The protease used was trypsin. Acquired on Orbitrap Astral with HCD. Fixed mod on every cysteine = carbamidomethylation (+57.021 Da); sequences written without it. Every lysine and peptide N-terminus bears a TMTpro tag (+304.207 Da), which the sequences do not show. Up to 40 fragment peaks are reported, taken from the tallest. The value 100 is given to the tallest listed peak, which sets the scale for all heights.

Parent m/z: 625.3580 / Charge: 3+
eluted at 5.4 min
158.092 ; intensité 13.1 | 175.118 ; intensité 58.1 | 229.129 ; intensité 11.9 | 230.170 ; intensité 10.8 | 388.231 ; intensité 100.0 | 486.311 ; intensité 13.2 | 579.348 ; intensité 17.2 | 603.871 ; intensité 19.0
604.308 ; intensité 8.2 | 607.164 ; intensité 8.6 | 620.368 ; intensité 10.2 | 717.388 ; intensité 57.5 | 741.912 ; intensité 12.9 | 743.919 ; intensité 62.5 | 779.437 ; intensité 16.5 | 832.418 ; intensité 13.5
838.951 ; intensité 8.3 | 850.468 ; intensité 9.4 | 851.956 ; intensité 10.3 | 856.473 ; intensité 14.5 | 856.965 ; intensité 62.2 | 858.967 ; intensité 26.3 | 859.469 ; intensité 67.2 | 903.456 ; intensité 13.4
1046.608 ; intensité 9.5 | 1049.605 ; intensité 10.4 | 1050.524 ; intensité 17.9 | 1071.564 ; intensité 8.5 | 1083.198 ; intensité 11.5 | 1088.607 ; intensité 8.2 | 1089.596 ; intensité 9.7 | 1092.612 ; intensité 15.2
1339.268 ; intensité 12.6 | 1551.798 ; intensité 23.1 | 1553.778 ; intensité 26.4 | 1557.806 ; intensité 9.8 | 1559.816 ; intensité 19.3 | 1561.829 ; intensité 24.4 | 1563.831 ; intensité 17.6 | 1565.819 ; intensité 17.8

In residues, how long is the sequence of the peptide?
It has 12 residues.

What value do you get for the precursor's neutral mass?
1873.052 Da = 3 × (m/z − 1.00728).

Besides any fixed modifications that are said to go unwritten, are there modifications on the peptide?
No modification to report.

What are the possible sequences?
{"SKFADLTDAAAR": 0.99}

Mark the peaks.
  158.092 y1-NH3
  175.118 y1
  229.129 y2-NH3
  388.231 y4
  486.311 b3++
  579.348 b5++
  604.308 y6
  717.388 y7
  741.912 y11++
  743.919 b8++
  779.437 b9++
  832.418 y8
  850.468 b11++
  903.456 y9
  1050.524 y10

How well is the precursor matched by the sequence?
Taking 625.3591 as the calculated m/z, the error equals -1.8 ppm.

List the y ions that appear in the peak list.
y1, y4, y6, y7, y8, y9, y10 and y11.

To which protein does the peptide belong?
Glial fibrillary acidic protein (GFAP, P14136), residues 259 to 270.

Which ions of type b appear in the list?
b3, b5, b8, b9 and b11.